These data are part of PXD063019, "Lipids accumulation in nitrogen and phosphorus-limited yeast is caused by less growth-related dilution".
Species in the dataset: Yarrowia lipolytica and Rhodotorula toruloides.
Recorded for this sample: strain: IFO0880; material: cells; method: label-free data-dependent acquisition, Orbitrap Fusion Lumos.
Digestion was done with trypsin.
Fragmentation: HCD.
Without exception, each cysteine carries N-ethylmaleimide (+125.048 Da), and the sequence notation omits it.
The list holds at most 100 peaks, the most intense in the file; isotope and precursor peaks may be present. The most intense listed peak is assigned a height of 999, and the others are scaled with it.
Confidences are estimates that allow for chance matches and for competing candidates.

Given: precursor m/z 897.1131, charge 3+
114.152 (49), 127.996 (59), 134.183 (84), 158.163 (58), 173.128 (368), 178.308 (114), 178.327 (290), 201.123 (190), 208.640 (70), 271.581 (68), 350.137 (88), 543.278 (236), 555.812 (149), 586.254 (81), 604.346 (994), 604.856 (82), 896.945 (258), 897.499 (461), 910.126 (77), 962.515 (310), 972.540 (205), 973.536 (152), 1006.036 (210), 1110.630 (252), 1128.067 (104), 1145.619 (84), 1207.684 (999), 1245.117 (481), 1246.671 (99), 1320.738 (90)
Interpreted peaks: 173.128 -> a2 | 201.123 -> b2 | 350.137 -> int(SFD) | 604.346 -> y12²⁺ | 962.515 -> y20²⁺ | 1006.036 -> y21²⁺ | 1110.630 -> y11 | 1128.067 -> y23²⁺ | 1207.684 -> y12 | 1245.117 -> y25²⁺
Putative peptide: TVSFDESPSSSSSALPPATTAPRPTAK, probability 90%
Formula: C115H185N31O43
Bond coverage: 6 of 26
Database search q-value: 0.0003
Stretches of unproven order: T1-V2, S3-F4, D5-E6, P8-L15, P17-K27